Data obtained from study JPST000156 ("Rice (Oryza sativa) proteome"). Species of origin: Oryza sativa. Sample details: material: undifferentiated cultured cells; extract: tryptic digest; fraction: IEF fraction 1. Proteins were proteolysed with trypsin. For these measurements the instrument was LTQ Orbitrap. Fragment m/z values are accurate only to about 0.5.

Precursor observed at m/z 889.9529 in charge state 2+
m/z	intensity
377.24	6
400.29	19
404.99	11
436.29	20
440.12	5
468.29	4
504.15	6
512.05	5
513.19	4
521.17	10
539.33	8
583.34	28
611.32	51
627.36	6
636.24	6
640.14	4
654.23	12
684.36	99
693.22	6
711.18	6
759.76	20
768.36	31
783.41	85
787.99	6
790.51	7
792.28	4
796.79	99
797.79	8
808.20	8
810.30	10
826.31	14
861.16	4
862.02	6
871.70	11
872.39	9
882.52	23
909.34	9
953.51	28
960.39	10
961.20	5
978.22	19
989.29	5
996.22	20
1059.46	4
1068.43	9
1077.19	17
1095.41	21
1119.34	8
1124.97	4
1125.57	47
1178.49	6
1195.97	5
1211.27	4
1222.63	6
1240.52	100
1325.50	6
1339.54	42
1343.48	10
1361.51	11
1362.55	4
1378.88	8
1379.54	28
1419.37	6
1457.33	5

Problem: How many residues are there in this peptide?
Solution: 17 residues.

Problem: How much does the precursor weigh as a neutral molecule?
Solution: Computed: 1777.891 Da. Method: (m/z − 1.00728) × 2.

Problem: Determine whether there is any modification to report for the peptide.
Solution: No, none to report.

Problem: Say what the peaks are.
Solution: y3 +NFR at 436.29; y4 +F at 583.34; y5 +T at 684.36; y6 +V at 783.41; y7 +V at 882.52; y8 +A at 953.51; y9 +D at 1068.43; y10 +G at 1125.57; y11 +D at 1240.52; y12 +V at 1339.54; y14 2+ +PV at 768.36; y15 2+ +G at 796.79; b5 at 440.12; b6 +V at 539.33; b7 +D at 654.23; b9 +GD at 826.31; b12 +AVV at 1095.41; b14 +TF at 1343.48; y11-H2O at 1222.63; b6-H2O at 521.17; b7-H2O at 636.24; b8-H2O at 693.22; b13-H2O at 1178.49

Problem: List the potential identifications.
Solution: SVGPVVDGDAVVTFNFR
P(correct): 99%
Close rivals: none

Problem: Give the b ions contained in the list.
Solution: b5, b6, b7, b9, b12 and b14.

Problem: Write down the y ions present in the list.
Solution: y3, y4, y5, y6, y7, y8, y9, y10, y11, y12, y14 and y15.

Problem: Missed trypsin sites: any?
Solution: No missed sites.

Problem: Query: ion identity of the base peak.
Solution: m/z 1240.52, ion y11, the last 11 residues (DGDAVVTFNFR), charge 1+.